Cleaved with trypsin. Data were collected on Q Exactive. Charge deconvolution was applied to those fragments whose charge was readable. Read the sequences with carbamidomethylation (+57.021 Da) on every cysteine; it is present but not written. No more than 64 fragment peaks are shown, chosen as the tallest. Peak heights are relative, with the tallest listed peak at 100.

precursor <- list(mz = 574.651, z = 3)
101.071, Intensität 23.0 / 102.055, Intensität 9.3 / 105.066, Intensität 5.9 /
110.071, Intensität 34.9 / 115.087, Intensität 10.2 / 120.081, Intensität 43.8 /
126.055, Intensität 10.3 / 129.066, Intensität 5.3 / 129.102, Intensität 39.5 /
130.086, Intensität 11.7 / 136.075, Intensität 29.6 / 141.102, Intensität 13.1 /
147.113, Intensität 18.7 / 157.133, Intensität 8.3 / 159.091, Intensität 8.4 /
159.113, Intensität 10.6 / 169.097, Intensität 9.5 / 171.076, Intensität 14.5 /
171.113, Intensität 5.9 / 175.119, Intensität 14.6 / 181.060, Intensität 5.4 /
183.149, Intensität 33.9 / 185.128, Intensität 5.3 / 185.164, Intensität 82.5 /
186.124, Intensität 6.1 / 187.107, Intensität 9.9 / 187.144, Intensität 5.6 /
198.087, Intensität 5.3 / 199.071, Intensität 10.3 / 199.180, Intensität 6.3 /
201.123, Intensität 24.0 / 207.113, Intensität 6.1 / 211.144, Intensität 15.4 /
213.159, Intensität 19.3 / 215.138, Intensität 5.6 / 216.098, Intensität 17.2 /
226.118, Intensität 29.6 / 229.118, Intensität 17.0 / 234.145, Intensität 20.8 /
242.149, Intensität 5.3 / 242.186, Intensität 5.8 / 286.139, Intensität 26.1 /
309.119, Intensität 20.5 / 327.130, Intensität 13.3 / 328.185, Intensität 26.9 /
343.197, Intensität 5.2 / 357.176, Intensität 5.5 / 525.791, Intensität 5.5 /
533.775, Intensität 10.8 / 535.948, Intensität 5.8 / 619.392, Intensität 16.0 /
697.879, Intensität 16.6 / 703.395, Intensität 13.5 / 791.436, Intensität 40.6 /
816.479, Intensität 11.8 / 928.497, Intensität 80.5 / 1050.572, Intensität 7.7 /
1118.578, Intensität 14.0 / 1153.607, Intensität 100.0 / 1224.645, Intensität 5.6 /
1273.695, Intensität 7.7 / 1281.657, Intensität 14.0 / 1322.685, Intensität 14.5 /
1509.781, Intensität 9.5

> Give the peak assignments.
101.071 = immonium Q, 110.071 = immonium H, 120.081 = immonium F, 129.066 = GA internal, 141.102 = AP-CO internal, 169.097 = AP internal, 171.113 = LG internal, 175.119 = y1, 185.164 = a2, 201.123 = LD-CO internal, 213.159 = b2, 226.118 = PQ internal, 229.118 = LD internal, 242.149 = LGA internal, 286.139 = DLG internal, 328.185 = b3, 357.176 = DLGA internal, 619.392 = y5, 697.879 = y13++, 791.436 = y7, 928.497 = y8, 1153.607 = y10, 1224.645 = y11, 1281.657 = y12, 1509.781 = y14

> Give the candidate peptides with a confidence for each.
VLDLGAPQHGDVVVFR - 0.99

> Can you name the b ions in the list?
b2 and b3.

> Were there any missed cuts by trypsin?
There are none.

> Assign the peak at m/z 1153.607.
That peak, m/z 1153.607, is y10: the last 10 residues (PQHGDVVVFR), charge 1+.